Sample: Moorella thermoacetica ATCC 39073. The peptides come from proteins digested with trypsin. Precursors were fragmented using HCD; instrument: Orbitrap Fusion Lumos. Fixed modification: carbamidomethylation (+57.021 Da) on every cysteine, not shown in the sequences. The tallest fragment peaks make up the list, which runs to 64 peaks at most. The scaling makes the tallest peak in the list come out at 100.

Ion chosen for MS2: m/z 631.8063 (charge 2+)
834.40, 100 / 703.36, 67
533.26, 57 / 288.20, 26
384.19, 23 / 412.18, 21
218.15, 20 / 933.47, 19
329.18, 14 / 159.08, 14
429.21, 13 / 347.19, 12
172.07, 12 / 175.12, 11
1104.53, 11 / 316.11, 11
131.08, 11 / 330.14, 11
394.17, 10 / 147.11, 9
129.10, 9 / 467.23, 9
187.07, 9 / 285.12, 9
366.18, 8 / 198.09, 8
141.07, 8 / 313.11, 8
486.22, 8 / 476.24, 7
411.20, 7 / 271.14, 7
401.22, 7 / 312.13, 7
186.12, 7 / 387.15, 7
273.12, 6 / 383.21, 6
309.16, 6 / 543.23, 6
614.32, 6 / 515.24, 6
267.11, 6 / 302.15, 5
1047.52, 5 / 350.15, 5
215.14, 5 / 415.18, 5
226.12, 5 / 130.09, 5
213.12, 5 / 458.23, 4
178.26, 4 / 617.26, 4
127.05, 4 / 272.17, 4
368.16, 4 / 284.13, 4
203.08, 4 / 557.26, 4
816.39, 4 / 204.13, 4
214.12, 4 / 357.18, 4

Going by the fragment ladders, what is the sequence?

The uncharged mass of the precursor at m/z 631.8063 (2+) is 1261.598 Da.

Reading the y ions from the C-terminus, with water plus a proton (19.018) as the start:
y1 147.11: +128.09 = K
y2 218.15: +71.04 = A
y3 347.19: +129.04 = E
y4 476.24: +129.05 = E
y5 533.26: +57.02 = G
y7 703.36: +170.10 = a gap that may be A + V, or G + L/I (this step gives no order)
y8 834.40: +131.04 = M
y9 933.47: +99.07 = V
y10 1047.52: +114.05 = N
y11 1104.53: +57.01 = G
Beyond the last y ion, up to the whole peptide (MH+): 158.08 = a gap that may be A + S, or G + T (this step gives no order)

b ladder from the N-terminus, baseline proton = 1.007:
b2 159.08: +158.07 = a gap that may be A + S, or G + T (this step gives no order)
b4 330.14: +171.06 = a gap that may be G + N (this step gives no order)
b5 429.21: +99.07 = V

Result: {158.07}GNVM{170.10}GEEAK, incomplete where a mass is shown.

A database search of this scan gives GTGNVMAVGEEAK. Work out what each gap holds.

Gap 158.07 -> GT (158.069)
Gap 170.10 -> AV (170.106)
Peptide mass: 1261.597 Da (calculated).

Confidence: confident
Annotation: 147.11 -> y1, 218.15 -> y2, 347.19 -> y3, 476.24 -> y4, 533.26 -> y5, 703.36 -> y7, 834.40 -> y8, 933.47 -> y9, 1047.52 -> y10, 1104.53 -> y11, 159.08 -> b2, 330.14 -> b4, 429.21 -> b5, 129.10 -> y1-H2O, 130.09 -> y1-NH3, 329.18 -> y3-H2O, 515.24 -> y5-H2O, 816.39 -> y8-H2O, 141.07 -> b2-H2O, 198.09 -> b3-H2O, 312.13 -> b4-H2O, 313.11 -> b4-NH3, 411.20 -> b5-H2O, 412.18 -> b5-NH3, 543.23 -> b6-NH3, 131.08 -> a2, 401.22 -> a5, 172.07 -> GN internal, 186.12 -> NV-CO internal, 187.07 -> GE internal, 203.08 -> MA internal, 214.12 -> NV internal, 271.14 -> GNV internal, 273.12 -> TGN internal, 302.15 -> VMA internal, 316.11 -> GEE internal, 357.18 -> AVGE internal, 387.15 -> GEEA internal, 415.18 -> VGEE internal